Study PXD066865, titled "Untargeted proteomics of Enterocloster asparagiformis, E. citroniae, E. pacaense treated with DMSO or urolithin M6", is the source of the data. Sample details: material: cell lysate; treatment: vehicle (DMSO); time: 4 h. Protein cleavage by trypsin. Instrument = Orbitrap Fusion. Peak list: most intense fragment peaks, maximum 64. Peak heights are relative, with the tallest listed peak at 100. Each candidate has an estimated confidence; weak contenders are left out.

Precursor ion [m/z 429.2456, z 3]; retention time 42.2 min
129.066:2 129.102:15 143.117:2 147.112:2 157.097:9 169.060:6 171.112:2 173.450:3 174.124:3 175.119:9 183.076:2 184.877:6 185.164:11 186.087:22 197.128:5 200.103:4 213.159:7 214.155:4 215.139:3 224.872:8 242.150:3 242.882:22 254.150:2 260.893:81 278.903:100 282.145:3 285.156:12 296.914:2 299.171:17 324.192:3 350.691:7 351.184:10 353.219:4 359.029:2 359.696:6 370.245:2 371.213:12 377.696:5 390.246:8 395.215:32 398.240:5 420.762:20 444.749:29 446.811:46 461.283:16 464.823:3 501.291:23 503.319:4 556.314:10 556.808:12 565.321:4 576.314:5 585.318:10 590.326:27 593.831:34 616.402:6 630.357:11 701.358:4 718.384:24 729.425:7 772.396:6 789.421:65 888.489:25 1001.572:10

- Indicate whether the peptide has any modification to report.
  No modification to report.

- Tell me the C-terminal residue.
  R, that is, arginine.

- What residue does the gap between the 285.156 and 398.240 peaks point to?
  The residue matching the gap of 113.084 is leucine or isoleucine (L/I), residue mass 113.084.

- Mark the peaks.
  {"y1": 175.119, "y3": 390.246, "y4": 461.283, "y5": 590.326, "y6": 718.384, "y6 2+": 359.696, "y7": 789.421, "y7 2+": 395.215, "y8": 888.489, "y8 2+": 444.749, "y9": 1001.572, "y9 2+": 501.291, "y10 2+": 565.321, "y11 2+": 593.831, "b2": 157.097, "b3": 285.156, "b4": 398.240, "b11 2+": 556.314, "y6-NH3": 701.358, "y6-H2O 2+": 350.691, "y6-NH3 2+": 351.184, "y7-NH3": 772.396, "y10-NH3 2+": 556.808, "y11-NH3 2+": 585.318, "a2": 129.102, "a4": 370.245, "internal VA-CO": 143.117, "internal VA": 171.112, "internal LV-CO": 185.164, "internal GQ": 186.087, "internal AQ": 200.103, "internal LV": 213.159, "internal QL-CO": 214.155, "internal QL": 242.150, "internal GQL": 299.171}

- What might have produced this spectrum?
    VGQLVAQEASKR - 0.99

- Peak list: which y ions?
  y1, y3, y4, y5, y6, y7, y8, y9, y10 and y11.

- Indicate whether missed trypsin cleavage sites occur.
  1: after K11.

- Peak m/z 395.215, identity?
  m/z: 395.215 | Ion: y7 2+ | Description: the last 7 residues (AQEASKR), charge 2+

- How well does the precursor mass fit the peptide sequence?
  By calculation the m/z is 429.2456, which means an error of 0.0 ppm.